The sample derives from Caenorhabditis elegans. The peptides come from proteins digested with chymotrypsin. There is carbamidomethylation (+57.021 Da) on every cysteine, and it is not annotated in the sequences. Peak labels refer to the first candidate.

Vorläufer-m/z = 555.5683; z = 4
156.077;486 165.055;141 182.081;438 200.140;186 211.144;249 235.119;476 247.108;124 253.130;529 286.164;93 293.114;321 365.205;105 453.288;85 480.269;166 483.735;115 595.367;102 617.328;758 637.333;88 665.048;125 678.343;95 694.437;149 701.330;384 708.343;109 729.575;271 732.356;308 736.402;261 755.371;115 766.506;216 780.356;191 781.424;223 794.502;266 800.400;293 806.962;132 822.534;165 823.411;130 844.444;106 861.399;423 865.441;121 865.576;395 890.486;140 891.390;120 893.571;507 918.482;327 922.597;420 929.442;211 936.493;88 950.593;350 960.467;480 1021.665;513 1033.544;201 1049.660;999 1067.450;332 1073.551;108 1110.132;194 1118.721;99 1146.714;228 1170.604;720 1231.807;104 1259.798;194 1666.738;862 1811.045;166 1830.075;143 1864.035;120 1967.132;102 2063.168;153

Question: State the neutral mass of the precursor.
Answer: 2218.244 Da, i.e. (m/z − 1.00728) × 4.

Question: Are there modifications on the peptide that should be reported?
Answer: None.

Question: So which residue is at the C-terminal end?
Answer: H = histidine.

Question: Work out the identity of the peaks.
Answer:
y1	156.077
y2	253.130
y5	617.328
y6	732.356
y7	861.399
y8	960.467
y9	1073.551
y10	1170.604
y16	1864.035
y18	2063.168
b9	950.593
b10	1049.660
b11	1146.714
b12	1259.798
b17	1830.075
b18	1967.132
y2-H2O	235.119
y14-H2O++	781.424
a3	200.140
a9	922.597
a10	1021.665
a11	1118.721
a12	1231.807
parent++	1110.132
internal ARH	365.205

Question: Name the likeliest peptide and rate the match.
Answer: GVAKKRPNVVPIVEDARHPH
Match confidence: almost certain, 99%

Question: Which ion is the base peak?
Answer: You are looking at b10 at m/z 1049.660, which corresponds to the first 10 residues (GVAKKRPNVV), charge 1+.

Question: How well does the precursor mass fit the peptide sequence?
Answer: With a calculated m/z of 555.5685, the error comes to -0.3 ppm.

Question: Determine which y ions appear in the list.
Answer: y1, y2, y5, y6, y7, y8, y9, y10, y16 and y18.